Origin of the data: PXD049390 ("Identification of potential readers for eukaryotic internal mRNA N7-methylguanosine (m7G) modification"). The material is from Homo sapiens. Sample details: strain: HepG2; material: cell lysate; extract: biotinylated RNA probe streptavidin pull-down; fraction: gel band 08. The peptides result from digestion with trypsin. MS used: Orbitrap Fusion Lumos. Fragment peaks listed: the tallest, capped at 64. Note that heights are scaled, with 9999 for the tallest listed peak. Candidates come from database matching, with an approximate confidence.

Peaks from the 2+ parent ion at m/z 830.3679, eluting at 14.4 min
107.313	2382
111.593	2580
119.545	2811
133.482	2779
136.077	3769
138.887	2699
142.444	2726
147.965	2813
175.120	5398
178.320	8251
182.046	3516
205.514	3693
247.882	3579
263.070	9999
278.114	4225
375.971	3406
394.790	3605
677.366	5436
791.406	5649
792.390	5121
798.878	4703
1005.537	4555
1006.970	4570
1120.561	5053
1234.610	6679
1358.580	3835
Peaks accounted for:
mz,ion
175.12,y1 +R
677.37,y6
791.41,y7 +N
1005.54,y9 +TL
1120.56,y10 +D
1234.61,y11 +N
263.07,b2 +DM[+15.9949]
278.11,int(YN)
136.08,imm(Y)
Proposed sequence: DM[+15.9949]YNDTLNGSTEKR
Chance of being right: 99%
Other contenders: n/a
Mods: oxidation on M2
Formula: C66H106N20O28S
Share of listed intensity explained: 45%
Backbone bonds with an ion: 7 of 13
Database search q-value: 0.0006
Organism: Homo sapiens
Order taken from the database: D1-M2, T6-L7, G9-K13